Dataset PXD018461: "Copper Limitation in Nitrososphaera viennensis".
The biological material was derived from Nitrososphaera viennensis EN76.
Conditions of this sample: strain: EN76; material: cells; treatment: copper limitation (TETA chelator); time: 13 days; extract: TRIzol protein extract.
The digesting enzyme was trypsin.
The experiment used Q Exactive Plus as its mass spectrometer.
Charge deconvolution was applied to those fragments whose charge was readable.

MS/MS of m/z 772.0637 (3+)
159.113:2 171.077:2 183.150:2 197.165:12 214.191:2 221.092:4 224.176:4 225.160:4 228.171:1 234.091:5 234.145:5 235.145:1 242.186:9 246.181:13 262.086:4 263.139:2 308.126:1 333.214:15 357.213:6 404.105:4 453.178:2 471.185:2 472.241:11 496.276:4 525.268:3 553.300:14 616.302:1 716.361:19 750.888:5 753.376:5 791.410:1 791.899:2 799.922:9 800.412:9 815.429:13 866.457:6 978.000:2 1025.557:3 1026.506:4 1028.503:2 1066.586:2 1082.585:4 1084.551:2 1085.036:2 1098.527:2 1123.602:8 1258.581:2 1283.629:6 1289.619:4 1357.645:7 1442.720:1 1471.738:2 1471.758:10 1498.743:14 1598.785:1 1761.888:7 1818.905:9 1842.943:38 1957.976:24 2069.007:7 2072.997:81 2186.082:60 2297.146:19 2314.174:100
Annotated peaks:
y2: 246.181
y3: 333.214
y4: 496.276
y5: 553.300
y6: 716.361
y7: 815.429
y9: 1025.557
y10: 1082.585
y17: 1842.943
y18: 1957.976
y19: 2072.997
y20: 2186.082
b2: 242.186
b3: 357.213
b4: 472.241
b6: 616.302
b12: 1289.619
b15²⁺: 799.922
b16: 1761.888
b17: 1818.905
b19: 2069.007
b20²⁺: 1084.551
y2-H2O: 228.171
y20-NH3²⁺: 1085.036
b2-H2O: 224.176
b2-NH3: 225.160
b15-NH3²⁺: 791.410
b19-NH3²⁺: 1026.506
a2: 214.191
p: 2314.174
int. YG: 221.092
int. VY-CO: 235.145
int. VY: 263.139
int. GYS: 308.126
int. YGYS: 471.185
Candidate: KLDDGSTVREMGPIVYGYSVK
Chance of being right: 99%
PTMs: none; Formula: C102H164N26O33S; Explained intensity: 77%; Cleavages seen: 14 of 20; Residues whose order the peaks leave open: G5-S6, T7-M11, P13-I14